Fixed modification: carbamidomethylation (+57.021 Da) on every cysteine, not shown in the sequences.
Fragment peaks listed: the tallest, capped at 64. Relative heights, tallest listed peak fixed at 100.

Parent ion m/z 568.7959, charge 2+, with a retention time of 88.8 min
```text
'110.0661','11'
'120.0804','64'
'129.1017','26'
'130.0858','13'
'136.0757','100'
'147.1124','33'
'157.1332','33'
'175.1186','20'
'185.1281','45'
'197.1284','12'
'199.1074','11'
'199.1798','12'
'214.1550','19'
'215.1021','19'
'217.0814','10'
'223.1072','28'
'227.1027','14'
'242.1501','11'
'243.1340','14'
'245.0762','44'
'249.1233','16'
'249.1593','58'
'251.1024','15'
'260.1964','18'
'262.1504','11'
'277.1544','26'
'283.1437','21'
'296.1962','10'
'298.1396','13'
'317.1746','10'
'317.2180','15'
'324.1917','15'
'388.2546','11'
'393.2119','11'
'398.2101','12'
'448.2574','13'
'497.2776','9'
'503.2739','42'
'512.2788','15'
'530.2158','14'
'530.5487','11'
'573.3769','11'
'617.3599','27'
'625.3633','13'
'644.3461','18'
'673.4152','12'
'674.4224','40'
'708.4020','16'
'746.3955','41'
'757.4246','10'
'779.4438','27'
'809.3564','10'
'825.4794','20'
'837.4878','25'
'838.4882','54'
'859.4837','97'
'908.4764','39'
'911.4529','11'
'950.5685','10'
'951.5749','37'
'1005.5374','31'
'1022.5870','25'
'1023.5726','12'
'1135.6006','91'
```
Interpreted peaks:
147.11,y1
260.20,y2
448.26,y4
708.40,y6
779.44,y7
908.48,y8
1005.54,y9
503.27,y9++
129.10,y1-H2O
130.09,y1-NH3
120.08,imm. F
Candidate: MPEAFIGMLK (0.99)
Monoisotopic mass: 1135.5770 Da
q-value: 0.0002
Protein: Prostaglandin reductase 1 (g.15694, A0A1B6H016)
Neutral mass: 1135.577 Da
Order taken from the database: F5-I6, G7-M8

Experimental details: Sample conditions: organism: Cuerna striata; material: spermatostyles (pooled from several males); extract: SDS-PAGE gel slice, in-gel tryptic digest; fraction: gel slice 2. Protease used: trypsin. The spectra were recorded on Orbitrap Fusion Lumos.